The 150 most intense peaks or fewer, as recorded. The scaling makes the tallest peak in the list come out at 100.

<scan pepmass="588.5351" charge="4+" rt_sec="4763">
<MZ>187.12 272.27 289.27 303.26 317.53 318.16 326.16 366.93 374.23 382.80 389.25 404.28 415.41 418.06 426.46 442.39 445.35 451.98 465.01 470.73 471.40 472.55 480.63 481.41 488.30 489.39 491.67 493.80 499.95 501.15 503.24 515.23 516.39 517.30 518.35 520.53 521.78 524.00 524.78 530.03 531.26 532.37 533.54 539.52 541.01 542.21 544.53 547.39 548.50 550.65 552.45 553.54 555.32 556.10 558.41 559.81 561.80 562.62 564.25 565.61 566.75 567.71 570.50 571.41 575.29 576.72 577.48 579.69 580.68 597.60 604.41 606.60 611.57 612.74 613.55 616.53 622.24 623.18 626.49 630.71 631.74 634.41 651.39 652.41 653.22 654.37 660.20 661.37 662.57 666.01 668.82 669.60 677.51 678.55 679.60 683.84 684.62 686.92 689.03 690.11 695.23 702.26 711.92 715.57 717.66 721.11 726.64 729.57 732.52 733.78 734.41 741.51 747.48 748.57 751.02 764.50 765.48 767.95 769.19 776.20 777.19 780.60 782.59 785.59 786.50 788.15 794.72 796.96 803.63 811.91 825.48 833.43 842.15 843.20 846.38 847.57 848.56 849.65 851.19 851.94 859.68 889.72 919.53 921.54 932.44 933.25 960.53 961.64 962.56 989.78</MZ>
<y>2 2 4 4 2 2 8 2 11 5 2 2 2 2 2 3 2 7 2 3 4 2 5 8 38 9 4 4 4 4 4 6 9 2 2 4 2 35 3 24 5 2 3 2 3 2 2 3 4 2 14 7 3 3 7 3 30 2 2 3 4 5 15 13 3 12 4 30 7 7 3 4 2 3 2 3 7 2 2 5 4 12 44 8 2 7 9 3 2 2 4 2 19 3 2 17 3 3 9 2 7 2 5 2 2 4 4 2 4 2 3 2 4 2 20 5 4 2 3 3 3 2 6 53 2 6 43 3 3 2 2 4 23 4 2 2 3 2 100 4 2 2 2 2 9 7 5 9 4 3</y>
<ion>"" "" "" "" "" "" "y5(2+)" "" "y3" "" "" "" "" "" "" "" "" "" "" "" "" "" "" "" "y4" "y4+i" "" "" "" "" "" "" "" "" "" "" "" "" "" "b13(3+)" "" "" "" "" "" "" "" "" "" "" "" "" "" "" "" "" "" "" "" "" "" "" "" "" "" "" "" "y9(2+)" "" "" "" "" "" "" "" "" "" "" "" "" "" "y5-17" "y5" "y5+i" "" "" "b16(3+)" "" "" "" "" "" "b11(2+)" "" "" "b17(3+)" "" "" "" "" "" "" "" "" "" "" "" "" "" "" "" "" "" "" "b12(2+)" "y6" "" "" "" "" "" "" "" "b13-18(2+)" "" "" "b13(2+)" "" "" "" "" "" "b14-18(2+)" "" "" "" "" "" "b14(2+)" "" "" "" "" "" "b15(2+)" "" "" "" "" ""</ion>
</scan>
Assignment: SDQHNLKEQLC(cam)FSLYNAQR
Conf.: firm, 99%
Lower-ranked matches: none close
Chemical formula: C100H155N31O33S
Precursor mass error: -0.5 ppm
Bonds covered: 8 of 18
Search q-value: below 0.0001
Protein: HTH-type transcriptional regulator MgrA (mgrA, P0C1S0)
Protein positions: 2-20
Observed mass: 2350.111 Da
Residues the ladder does not order: S1-L10, Q18-R19

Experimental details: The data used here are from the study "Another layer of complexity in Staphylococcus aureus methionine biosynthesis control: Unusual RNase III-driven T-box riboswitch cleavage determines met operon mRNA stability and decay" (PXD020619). Material from Staphylococcus aureus subsp. aureus str. Newman was analysed. The sample was digested using trypsin. Peptide fragmentation: CID. MS2 resolution: low (0.5 m/z tolerance).